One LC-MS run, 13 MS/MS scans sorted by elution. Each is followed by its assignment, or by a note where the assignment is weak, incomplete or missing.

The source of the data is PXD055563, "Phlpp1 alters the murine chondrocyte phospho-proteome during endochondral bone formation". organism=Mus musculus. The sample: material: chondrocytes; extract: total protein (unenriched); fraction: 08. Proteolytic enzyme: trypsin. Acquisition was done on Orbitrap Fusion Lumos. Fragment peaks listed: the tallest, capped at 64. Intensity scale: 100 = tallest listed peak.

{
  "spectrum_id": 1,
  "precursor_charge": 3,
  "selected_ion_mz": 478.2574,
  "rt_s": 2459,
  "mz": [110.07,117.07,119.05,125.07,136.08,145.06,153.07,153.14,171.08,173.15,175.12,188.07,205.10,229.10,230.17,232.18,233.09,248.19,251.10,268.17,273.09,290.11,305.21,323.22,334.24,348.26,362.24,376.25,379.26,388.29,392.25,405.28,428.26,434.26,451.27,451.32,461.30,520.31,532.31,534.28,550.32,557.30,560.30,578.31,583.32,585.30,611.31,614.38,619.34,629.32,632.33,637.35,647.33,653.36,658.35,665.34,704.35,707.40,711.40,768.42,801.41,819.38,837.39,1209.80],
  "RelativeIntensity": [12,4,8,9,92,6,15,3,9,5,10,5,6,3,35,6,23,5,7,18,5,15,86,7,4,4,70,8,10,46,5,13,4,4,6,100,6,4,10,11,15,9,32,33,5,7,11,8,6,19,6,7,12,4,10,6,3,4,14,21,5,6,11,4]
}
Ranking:
1. (tmtpro)-GDTSGD(-h2o)YK(tmtpro) [strong]
Elemental formula: C50[13C]14H99N11[15N]4O21
Fragment matches:
  117.07 int(SG-CO)
  136.08 Y immonium
  145.06 int(SG)
  305.21 tag ion
  334.24 a1
  362.24 b1
  451.32 y1
  550.32 a3
  560.30 b3-H2O
  578.31 b3
  614.38 y2
  637.35 a4
  647.33 b4-H2O
  665.34 b4
  704.35 b5-H2O
  711.40 y3
  768.42 y4
  819.38 b6

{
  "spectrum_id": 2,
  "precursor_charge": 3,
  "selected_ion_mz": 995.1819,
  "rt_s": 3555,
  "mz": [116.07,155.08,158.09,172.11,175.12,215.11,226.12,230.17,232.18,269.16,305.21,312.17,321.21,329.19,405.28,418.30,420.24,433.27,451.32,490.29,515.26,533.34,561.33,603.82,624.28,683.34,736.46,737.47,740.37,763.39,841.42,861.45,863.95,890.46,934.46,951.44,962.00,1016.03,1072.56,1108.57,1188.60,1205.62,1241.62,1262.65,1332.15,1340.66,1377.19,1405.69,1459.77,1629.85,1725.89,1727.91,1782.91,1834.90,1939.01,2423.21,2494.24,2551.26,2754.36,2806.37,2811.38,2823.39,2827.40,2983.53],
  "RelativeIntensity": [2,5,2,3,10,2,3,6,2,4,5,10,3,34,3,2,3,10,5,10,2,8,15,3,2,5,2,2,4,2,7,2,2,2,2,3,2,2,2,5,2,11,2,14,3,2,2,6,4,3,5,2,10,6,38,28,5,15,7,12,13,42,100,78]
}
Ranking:
1. (tmtpro)-QGAPGASGDRGPP(ox)GPVGPPGLTGPAGEPGR [moderate]
Fragment matches:
  155.08 int(PG)
  158.09 y1-NH3
  175.12 y1
  215.11 y2-NH3
  226.12 int(GAP)
  305.21 tag ion
  312.17 y3-NH3
  329.19 y3
  405.28 a1
  433.27 b1
  490.29 b2
  515.26 y5
  533.34 a3
  561.33 b3
  683.34 y7
  740.37 y8
  763.39 b14^2
  841.42 y9
  861.45 b16^2
  1108.57 y12
  1188.60 y13-NH3
  1205.62 y13
  1241.62 b11-NH3
  1262.65 y14
  1725.89 y19
  1782.91 y20
  1939.01 y21
  2423.21 y27
  2494.24 y28
  2551.26 y29
  2983.53 prec

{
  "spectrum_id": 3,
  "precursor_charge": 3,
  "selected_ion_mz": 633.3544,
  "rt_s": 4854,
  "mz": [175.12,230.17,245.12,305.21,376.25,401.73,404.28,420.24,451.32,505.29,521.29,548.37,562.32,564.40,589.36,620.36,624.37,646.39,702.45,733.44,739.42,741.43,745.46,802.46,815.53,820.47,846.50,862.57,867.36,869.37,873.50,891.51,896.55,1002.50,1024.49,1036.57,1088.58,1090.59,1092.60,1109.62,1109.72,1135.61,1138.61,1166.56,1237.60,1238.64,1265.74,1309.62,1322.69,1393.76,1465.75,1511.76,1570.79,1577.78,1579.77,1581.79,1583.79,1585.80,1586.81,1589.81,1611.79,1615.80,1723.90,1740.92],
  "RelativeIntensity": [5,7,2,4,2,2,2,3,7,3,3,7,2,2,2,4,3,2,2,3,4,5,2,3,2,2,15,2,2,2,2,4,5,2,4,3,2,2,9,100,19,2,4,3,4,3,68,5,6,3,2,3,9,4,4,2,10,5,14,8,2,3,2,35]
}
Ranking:
1. (tmtpro)-AEGPEVDVNLPK(tmtpro) plus a sodium ion in place of a proton (+21.982 Da), site not determined [weak]
Fragment matches:
  305.21 tag ion
  376.25 b1
  451.32 y1
  505.29 b2
  548.37 y2
  562.32 b3
  1024.49 b7
  1237.60 b9
  1393.76 y10

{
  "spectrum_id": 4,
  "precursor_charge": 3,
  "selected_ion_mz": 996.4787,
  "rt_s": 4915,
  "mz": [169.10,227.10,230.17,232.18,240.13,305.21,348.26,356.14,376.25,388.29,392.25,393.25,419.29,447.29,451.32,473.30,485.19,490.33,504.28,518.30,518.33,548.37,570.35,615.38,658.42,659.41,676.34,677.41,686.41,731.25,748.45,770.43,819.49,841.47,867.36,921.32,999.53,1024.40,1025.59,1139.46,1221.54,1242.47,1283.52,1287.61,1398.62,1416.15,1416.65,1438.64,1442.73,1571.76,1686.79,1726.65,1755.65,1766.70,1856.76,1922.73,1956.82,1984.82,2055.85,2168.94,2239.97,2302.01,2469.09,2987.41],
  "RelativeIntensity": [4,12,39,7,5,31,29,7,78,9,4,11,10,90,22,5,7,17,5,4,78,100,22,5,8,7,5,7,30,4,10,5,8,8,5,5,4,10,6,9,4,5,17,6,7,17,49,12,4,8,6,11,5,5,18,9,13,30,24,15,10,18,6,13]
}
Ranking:
1. (tmtpro)-AAAPAPEEEMDEC(cam)EQALAAEPK(tmtpro) plus a sodium ion in place of a proton (+21.982 Da), site not determined [strong]
Fragment matches:
  169.10 int(AP)
  227.10 int(PE)
  240.13 int(AAP)
  305.21 tag ion
  348.26 a1
  356.14 int(PEE)
  376.25 b1
  419.29 a2
  447.29 b2
  451.32 y1
  485.19 int(PEEE)
  490.33 a3
  518.33 b3
  548.37 y2
  615.38 b4
  658.42 a5
  659.41 y3-H2O
  677.41 y3
  686.41 b5
  731.25 int(PEEEMD)
  748.45 y4
  819.49 y5
  1442.73 y10
  1571.76 y11
  1686.79 y12
  1856.76 b14
  1956.82 a15
  1984.82 b15
  2055.85 b16
  2168.94 b17
  2239.97 b18
  2302.01 y17
  2987.41 prec

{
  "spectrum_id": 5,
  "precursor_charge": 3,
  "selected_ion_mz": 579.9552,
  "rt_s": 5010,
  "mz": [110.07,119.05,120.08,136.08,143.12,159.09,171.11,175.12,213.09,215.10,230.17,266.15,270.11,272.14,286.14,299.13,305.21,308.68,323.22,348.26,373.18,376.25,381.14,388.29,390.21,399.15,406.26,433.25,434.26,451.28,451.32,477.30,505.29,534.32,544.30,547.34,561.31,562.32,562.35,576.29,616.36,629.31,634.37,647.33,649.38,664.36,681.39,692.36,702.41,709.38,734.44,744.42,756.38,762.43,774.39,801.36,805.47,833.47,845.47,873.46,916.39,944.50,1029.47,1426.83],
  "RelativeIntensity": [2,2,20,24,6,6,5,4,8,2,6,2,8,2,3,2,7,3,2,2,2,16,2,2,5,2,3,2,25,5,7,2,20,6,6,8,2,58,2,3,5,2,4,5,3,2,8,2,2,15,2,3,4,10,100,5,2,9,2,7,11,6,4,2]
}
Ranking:
1. (tmtpro)-EQFLDGD(-h2o)AWTNR [moderate]
2. (tmtpro)-EQFLD(-h2o)GDAWTNR [very weak]
Fragment matches (best match):
  120.08 F immonium
  159.09 W immonium
  175.12 y1
  272.14 y2-NH3
  286.14 int(LDG)
  305.21 tag ion
  373.18 y3-NH3
  390.21 y3
  406.26 a1
  434.26 b1
  534.32 a2
  544.30 b2-H2O
  562.32 b2
  576.29 y4
  629.31 y5-H2O
  647.33 y5
  681.39 a3
  692.36 b3-NH3
  709.38 b3
  801.36 y7
  916.39 y8
  1029.47 y9

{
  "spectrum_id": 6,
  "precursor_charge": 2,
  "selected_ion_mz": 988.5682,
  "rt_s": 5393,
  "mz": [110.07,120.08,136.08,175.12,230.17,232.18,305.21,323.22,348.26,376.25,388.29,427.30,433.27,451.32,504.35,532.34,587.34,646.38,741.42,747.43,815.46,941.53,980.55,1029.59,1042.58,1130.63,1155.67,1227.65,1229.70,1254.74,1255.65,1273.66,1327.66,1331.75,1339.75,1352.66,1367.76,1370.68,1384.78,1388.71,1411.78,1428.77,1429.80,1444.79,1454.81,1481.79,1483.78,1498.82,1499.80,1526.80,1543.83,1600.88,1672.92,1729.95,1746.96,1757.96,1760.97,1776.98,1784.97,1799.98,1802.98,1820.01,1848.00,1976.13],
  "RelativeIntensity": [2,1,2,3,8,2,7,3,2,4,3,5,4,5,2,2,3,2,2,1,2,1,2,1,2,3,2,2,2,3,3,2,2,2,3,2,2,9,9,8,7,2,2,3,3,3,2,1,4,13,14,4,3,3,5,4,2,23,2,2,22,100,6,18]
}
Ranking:
1. (tmtpro)-AGVNTVTTLVENK(tmtpro) with a sodium ion in place of a proton (+21.982 Da); the site is not settled [weak]
Fragment matches:
  305.21 tag ion
  348.26 a1
  376.25 b1
  433.27 b2
  451.32 y1
  504.35 a3
  532.34 b3
  646.38 b4
  747.43 b5
  815.46 y4
  1029.59 y6
  1130.63 y7
  1229.70 y8
  1411.78 b11
  1444.79 y10
  1600.88 y12
  1976.13 prec

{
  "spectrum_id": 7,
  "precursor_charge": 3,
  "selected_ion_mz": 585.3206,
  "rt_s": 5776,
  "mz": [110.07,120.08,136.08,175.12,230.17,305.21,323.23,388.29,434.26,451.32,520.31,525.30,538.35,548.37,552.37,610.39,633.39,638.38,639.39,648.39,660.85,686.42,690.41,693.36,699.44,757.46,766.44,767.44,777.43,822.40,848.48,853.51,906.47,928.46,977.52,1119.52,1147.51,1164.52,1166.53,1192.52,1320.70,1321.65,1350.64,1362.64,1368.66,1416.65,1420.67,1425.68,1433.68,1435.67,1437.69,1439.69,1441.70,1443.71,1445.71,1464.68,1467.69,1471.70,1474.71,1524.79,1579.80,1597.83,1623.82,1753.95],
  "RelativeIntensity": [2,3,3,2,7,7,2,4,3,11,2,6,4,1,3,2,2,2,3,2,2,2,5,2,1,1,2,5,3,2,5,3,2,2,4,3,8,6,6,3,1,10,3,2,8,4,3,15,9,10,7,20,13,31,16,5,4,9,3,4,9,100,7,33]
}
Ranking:
1. (tmtpro)-ETLEEVFEK(tmtpro) plus a sodium ion in place of a proton (+21.982 Da), site not determined [weak]
Fragment matches:
  120.08 F immonium
  305.21 tag ion
  434.26 b1
  451.32 y1
  648.39 b3
  660.85 y8^2
  777.43 b4
  928.46 b5
  977.52 y5
  1320.70 y8
  1753.95 prec

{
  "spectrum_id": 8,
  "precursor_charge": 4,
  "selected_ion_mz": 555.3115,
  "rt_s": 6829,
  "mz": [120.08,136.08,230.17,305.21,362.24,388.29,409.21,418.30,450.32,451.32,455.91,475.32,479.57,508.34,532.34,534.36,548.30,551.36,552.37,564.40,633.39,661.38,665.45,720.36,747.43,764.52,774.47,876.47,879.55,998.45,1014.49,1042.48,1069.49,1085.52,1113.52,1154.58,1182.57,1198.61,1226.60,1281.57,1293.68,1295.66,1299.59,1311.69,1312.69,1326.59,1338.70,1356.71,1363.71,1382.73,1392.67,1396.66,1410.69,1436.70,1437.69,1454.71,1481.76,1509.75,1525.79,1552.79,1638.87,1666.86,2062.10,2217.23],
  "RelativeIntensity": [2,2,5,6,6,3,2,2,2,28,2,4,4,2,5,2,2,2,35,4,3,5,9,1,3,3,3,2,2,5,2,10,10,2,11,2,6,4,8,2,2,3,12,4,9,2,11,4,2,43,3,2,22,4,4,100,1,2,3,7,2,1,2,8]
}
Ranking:
1. (tmtpro)-GIGTNEQAIIDVLTK(tmtpro) with a calcium ion in place of two protons (+37.947 Da); the site is not settled [strong]
Fragment matches:
  305.21 tag ion
  362.24 b1
  451.32 y1
  475.32 b2
  532.34 b3
  534.36 y2-H2O
  552.37 y2
  633.39 b4
  665.45 y3
  747.43 b5
  764.52 y4
  879.55 y5
  1014.49 a7
  1042.48 b7
  1085.52 a8
  1113.52 b8
  1198.61 a9
  1226.60 b9
  1436.70 b11-H2O
  1437.69 b11-NH3
  1454.71 b11
  1638.87 a13
  1666.86 b13

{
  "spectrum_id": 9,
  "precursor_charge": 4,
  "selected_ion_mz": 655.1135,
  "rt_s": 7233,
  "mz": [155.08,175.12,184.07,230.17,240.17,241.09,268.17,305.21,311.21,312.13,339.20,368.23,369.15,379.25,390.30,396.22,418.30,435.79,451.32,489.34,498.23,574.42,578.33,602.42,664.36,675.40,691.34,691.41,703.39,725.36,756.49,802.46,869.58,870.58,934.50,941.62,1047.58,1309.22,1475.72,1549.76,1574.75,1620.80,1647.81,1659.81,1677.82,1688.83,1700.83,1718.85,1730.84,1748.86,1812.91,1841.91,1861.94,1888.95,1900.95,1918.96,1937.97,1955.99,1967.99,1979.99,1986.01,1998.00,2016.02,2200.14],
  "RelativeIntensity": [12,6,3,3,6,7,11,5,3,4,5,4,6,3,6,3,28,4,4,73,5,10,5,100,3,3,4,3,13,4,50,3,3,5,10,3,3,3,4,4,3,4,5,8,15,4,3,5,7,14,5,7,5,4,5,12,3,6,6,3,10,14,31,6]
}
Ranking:
1. (tmtpro)-IAIPGLAGAGNSVLLVSNLNPER plus a calcium ion in place of two protons (+37.947 Da), site not determined [weak]
Fragment matches:
  155.08 int(PG)
  175.12 y1
  268.17 int(IPG)
  305.21 tag ion
  339.20 int(AIPG)
  390.30 a1
  396.22 int(PGLAG)
  418.30 b1
  489.34 b2
  574.42 a3
  602.42 b3
  756.49 b5
  869.58 b6
  1309.22 prec^2
  1475.72 y13-NH3
  1549.76 y14
  1620.80 y15
  1659.81 y16-H2O
  1677.82 y16
  1730.84 y17-H2O
  1748.86 y17
  1861.94 y18
  1900.95 y19-H2O
  1918.96 y19
  1998.00 y20-H2O
  2016.02 y20
  2200.14 y22

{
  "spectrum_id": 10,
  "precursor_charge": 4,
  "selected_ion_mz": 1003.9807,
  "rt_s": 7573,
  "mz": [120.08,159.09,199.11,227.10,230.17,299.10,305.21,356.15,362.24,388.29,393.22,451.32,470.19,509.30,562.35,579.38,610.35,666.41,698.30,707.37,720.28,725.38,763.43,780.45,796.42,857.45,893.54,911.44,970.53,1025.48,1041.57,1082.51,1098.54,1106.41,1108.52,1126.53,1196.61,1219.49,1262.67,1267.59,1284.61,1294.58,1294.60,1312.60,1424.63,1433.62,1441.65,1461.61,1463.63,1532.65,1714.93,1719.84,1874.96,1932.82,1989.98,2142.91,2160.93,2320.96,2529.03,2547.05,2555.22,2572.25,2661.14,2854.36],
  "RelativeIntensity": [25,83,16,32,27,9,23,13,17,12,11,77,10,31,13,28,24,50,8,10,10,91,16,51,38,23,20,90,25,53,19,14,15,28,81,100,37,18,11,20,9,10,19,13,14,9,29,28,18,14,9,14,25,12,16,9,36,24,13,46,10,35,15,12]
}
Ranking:
1. (tmtpro)-GFTDADNTWEPEENLDC(cam)PELIEAFLNSQK(tmtpro) and a sodium ion in place of a proton (+21.982 Da), position not fixed by the fragments [strong]
Fragment matches:
  120.08 F immonium
  159.09 W immonium
  199.11 int(EP-CO)
  227.10 int(EP)
  305.21 tag ion
  356.15 int(EPE)
  362.24 b1
  451.32 y1
  470.19 int(PEEN)
  509.30 b2
  562.35 y2-NH3
  579.38 y2
  610.35 b3
  666.41 y3
  698.30 int(PEENLD)
  707.37 b4-H2O
  725.38 b4
  763.43 y4-NH3
  780.45 y4
  796.42 b5
  893.54 y5
  911.44 b6
  1025.48 b7
  1098.54 a8
  1108.52 b8-H2O
  1126.53 b8
  1262.67 y8
  1284.61 a9
  1294.60 b9-H2O
  1312.60 b9
  1424.63 b10-NH3
  1441.65 b10
  1714.93 y12
  1874.96 y13
  1989.98 y14
  2555.22 y19-NH3
  2572.25 y19

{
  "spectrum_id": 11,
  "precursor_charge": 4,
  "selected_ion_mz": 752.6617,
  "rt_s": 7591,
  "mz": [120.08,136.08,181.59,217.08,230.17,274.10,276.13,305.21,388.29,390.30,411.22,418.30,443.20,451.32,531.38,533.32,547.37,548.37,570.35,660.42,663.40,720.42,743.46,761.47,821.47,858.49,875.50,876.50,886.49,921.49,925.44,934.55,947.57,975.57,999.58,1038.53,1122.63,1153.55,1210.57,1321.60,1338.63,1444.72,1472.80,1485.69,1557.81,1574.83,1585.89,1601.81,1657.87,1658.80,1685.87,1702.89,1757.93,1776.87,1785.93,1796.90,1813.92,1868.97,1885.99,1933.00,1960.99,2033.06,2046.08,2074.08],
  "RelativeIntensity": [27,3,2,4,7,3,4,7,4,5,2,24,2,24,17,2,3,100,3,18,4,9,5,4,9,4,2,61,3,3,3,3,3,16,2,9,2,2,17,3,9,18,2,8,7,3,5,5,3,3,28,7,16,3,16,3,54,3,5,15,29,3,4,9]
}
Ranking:
1. (tmtpro)-ILETDVFQGDIQQFLITGDPK(tmtpro) with a sodium ion in place of a proton (+21.982 Da); the site is not settled [strong]
Fragment matches:
  120.08 F immonium
  217.08 int(TD)
  274.10 int(TGD)
  276.13 int(FQ)
  305.21 tag ion
  390.30 a1
  418.30 b1
  451.32 y1
  531.38 b2
  548.37 y2
  660.42 b3
  663.40 y3
  720.42 y4
  743.46 b4-H2O
  761.47 b4
  821.47 y5
  858.49 b5-H2O
  876.50 b5
  934.55 y6
  947.57 a6
  975.57 b6
  1122.63 b7
  1444.72 b10
  1557.81 b11
  1657.87 a12
  1685.87 b12
  1757.93 y13
  1785.93 a13
  1796.90 b13-NH3
  1813.92 b13
  1868.97 y14-NH3
  1885.99 y14
  1933.00 a14
  1960.99 b14
  2033.06 y15
  2046.08 a15
  2074.08 b15

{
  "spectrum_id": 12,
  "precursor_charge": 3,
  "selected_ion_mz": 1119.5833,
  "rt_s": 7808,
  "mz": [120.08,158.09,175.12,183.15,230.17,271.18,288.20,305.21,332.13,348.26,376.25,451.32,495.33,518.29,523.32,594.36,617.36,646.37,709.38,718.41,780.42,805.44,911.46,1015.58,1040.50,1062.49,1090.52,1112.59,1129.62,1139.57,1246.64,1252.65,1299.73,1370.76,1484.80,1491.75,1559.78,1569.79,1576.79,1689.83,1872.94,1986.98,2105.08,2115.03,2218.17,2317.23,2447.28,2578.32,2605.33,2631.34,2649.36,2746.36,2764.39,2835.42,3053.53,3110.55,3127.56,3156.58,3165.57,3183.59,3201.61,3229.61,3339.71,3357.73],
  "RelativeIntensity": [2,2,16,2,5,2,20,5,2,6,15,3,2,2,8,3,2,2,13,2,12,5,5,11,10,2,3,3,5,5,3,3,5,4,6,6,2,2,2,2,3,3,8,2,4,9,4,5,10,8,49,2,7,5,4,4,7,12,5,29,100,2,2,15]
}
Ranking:
1. (tmtpro)-AFADAMEVIPSTLAENAGLNPISTVTELR with a sodium ion in place of a proton (+21.982 Da); the site is not settled [strong]
Fragment matches:
  120.08 F immonium
  158.09 y1-NH3
  175.12 y1
  271.18 y2-NH3
  288.20 y2
  305.21 tag ion
  332.13 int(AME)
  348.26 a1
  376.25 b1
  495.33 a2
  518.29 y4
  523.32 b2
  594.36 b3
  617.36 y5
  709.38 b4
  718.41 y6
  780.42 b5
  805.44 y7
  911.46 b6
  1015.58 y9
  1040.50 b7
  1112.59 y10-NH3
  1129.62 y10
  1139.57 b8
  1252.65 b9
  1299.73 y12
  1370.76 y13
  1484.80 y14
  1689.83 y16-NH3
  1872.94 b15
  1986.98 b16
  2105.08 y20
  2115.03 b18
  2218.17 y21
  2317.23 y22
  2631.34 y25-NH3
  2746.36 y26-NH3
  3165.57 b28-NH3

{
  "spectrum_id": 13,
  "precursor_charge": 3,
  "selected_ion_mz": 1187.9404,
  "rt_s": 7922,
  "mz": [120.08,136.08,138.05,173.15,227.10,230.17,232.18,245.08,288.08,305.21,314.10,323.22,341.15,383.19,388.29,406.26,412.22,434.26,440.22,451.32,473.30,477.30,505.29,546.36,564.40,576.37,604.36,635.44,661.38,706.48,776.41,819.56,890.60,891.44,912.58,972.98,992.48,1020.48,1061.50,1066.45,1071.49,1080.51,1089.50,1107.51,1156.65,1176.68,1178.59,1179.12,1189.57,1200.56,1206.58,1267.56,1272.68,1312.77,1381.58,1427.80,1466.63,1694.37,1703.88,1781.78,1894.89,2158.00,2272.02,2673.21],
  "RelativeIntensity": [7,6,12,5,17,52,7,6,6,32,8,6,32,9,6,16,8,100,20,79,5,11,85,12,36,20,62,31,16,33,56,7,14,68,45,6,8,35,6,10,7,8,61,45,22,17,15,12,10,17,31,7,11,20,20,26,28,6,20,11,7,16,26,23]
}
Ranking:
1. (tmtpro)-EAVGDDESVPENVLNFDDLTADALAALK(tmtpro) with a sodium ion in place of a proton (+21.982 Da) (unlocalised) [strong]
Fragment matches:
  120.08 F immonium
  227.10 int(PE)
  245.08 int(DE)
  288.08 int(GDD)
  305.21 tag ion
  341.15 int(PEN)
  406.26 a1
  434.26 b1
  440.22 int(VPEN)
  451.32 y1
  477.30 a2
  505.29 b2
  564.40 y2
  576.37 a3
  604.36 b3
  635.44 y3
  661.38 b4
  706.48 y4
  776.41 b5
  819.56 y5
  890.60 y6
  891.44 b6
  992.48 a7
  1020.48 b7
  1089.50 b8-H2O
  1107.51 b8
  1178.59 a9
  1206.58 b9
  1312.77 y10
  1427.80 y11